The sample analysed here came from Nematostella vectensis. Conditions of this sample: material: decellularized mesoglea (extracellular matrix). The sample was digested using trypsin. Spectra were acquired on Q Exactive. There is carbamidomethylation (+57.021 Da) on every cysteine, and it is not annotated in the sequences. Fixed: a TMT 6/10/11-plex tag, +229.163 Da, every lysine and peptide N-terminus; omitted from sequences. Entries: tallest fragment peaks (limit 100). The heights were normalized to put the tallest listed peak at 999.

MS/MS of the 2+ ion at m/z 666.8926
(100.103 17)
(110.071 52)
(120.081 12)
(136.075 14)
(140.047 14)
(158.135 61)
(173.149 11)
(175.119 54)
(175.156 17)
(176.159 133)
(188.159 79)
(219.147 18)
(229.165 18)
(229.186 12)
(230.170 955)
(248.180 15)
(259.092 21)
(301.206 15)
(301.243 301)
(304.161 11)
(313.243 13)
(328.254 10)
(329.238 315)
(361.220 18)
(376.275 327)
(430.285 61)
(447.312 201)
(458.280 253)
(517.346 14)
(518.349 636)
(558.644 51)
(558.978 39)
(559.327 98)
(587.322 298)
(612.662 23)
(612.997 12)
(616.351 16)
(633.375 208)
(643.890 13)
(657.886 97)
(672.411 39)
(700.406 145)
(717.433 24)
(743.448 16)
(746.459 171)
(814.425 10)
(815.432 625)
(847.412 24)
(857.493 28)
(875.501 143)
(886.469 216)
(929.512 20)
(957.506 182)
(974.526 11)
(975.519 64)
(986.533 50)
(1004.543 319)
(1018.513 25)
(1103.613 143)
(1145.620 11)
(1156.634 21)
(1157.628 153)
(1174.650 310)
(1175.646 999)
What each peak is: 376.275: y1, 447.312: y2, 518.349: y3, 633.375: y4, 746.459: y5, 875.501: y6, 1004.543: y7, 329.238: b1, 458.280: b2, 587.322: b3, 700.406: b4, 815.432: b5, 886.469: b6, 957.506: b7, 616.351: y4-NH3, 857.493: y6-H2O, 986.533: y7-H2O, 301.243: a1, 430.285: a2, 559.327: a3, 672.411: a4, 929.512: a7, 657.886: precursor-H2O^2, 259.092: int. EE, 230.170: cleaved tag
Candidates, best first:
#1 VEELDAAK [secure, 99%]
Monoisotopic mass: 1331.7702 Da
Error: +0.3 ppm
Bonds covered: 7 of 7
Measured neutral mass: 1331.771 Da
Residues the ladder does not order: none